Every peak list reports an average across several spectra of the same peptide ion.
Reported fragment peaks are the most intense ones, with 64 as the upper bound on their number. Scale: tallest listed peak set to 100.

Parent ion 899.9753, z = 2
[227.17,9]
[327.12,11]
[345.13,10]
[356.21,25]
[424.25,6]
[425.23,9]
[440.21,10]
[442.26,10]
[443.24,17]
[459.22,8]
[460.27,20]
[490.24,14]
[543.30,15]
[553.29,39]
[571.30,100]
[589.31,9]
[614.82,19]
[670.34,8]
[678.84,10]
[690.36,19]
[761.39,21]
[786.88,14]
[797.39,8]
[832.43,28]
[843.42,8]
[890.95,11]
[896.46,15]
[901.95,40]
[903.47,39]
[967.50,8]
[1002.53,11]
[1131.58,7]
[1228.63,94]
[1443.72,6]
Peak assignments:
m/z 490.24: y4
m/z 589.31: y5 +V
m/z 690.36: y6 +T
m/z 761.39: y7 +A
m/z 832.43: y8 +A
m/z 903.47: y9 +A
m/z 1002.53: y10 +V
m/z 1131.58: y11 +E
m/z 1228.63: y12 +P
m/z 614.82: y12++
m/z 678.84: y13++ +Q
m/z 1443.72: y14 +S
m/z 786.88: y15++ +E
m/z 843.42: y16++ +L
m/z 227.17: b2 +IL
m/z 356.21: b3 +E
m/z 443.24: b4 +S
m/z 571.30: b5 +Q
m/z 797.39: b7 +PE
m/z 896.46: b8 +V
m/z 967.50: b9 +A
m/z 425.23: b4-H2O
m/z 553.29: b5-H2O
m/z 543.30: a5
m/z 890.95: prec-H2O++
m/z 327.12: internal ESQ-H2O
m/z 345.13: internal ESQ
Likeliest peptide: ILESQPEVAAATVDVEK
Reliability: 99%
PTMs: none
Theoretical neutral mass: 1797.9360 Da
Backbone bonds with an ion: 13 of 16
Stretches of unproven order: D14-K17

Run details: Sample from Zea mays. Fragmented using CID.